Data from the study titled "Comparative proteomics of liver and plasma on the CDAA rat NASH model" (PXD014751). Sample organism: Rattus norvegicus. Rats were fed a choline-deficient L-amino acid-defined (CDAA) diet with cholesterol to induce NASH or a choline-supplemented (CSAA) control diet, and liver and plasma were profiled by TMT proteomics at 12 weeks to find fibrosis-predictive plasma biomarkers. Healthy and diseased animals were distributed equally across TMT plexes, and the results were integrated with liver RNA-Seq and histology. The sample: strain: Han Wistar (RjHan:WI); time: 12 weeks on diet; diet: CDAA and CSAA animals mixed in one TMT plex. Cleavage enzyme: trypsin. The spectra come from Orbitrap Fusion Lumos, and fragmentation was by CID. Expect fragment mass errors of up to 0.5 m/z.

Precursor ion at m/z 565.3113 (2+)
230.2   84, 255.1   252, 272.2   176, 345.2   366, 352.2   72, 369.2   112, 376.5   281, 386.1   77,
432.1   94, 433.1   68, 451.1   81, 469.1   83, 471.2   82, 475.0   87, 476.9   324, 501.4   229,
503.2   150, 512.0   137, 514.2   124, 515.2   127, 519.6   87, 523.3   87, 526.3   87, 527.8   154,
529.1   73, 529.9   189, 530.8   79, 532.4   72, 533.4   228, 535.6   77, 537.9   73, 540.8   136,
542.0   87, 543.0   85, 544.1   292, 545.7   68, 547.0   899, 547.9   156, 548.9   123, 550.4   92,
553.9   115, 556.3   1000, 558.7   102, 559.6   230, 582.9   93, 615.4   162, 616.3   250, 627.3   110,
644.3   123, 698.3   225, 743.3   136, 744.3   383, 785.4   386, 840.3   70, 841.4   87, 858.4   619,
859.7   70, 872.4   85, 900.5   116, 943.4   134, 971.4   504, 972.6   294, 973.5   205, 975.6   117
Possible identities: {"[TMT6plex]-DSAIQNPR": "firm"}
Molecular formula: C44[13C]4H81N14[15N]O16 | Precursor mass error: -0.9 ppm | Share of listed intensity explained: 37% | Protein match: GPI inositol-deacylase (Pgap1, Q765A7) | Location: 796-803 | Organism: Rattus norvegicus | Neutral mass: 1128.608 Da | Order taken from the database: P7-R8
Matched peaks: y(2)-NH3 at 255.1 | y(2) at 272.2 | b(1) at 345.2 | y(3) at 386.1 | b(2) at 432.1 | b(3) at 503.2 | y(4) at 514.2 | parent-H2O^2 at 556.3 | b(4) at 616.3 | y(5) at 627.3 | y(6) at 698.3 | b(5) at 744.3 | y(7) at 785.4 | b(6)-H2O at 840.3 | b(6)-NH3 at 841.4 | b(6) at 858.4